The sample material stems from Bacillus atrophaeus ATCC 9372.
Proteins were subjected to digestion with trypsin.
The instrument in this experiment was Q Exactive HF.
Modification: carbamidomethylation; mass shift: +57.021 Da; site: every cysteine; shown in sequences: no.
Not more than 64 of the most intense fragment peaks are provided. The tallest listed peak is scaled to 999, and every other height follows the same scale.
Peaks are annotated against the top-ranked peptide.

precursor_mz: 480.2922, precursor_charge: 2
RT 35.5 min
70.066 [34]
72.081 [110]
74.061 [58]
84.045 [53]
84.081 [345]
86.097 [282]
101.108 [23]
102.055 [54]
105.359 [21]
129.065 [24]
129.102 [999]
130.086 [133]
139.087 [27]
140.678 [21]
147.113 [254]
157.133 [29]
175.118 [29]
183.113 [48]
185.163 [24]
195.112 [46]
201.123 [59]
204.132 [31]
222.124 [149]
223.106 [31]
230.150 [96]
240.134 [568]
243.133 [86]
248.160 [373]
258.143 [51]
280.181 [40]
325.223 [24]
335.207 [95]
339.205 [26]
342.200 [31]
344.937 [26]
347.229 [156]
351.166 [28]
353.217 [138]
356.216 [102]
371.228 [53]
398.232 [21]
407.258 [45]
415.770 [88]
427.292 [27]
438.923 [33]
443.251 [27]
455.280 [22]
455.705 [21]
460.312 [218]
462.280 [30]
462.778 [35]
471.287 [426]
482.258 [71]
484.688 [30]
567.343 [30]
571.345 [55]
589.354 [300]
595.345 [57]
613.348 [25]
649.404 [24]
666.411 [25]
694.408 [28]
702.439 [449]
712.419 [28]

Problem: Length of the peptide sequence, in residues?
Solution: Residue count: 8.

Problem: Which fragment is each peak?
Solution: 72.08 (V immonium) | 74.06 (T immonium) | 84.05 (E-H2O immonium) | 84.08 (K-NH3 immonium) | 86.10 (L/I immonium) | 101.11 (K immonium) | 102.06 (a1) | 129.10 (y1-H2O) | 130.09 (y1-NH3) | 147.11 (y1) | 183.11 (internal VT-H2O) | 201.12 (internal VT) | 230.15 (a2) | 240.13 (b2-H2O) | 243.13 (internal IE) | 248.16 (y2) | 258.14 (b2) | 342.20 (internal ELV) | 347.23 (y3) | 353.22 (b3-H2O) | 356.22 (internal IEL) | 371.23 (b3) | 398.23 (b7-H2O++) | 407.26 (y7-NH3++) | 415.77 (y7++) | 443.25 (internal ELVT) | 460.31 (y4) | 471.29 (p-H2O++) | 482.26 (b4-H2O) | 571.35 (y5-H2O) | 589.35 (y5) | 595.35 (b5-H2O) | 694.41 (b6-H2O) | 702.44 (y6) | 712.42 (b6)

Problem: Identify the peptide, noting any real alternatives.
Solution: EKIELVTK (high, 99%)

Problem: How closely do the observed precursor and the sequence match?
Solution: The theoretical value, m/z 480.2922, yields a relative error of -0.1 ppm.

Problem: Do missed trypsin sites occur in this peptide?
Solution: missed=1; after K2.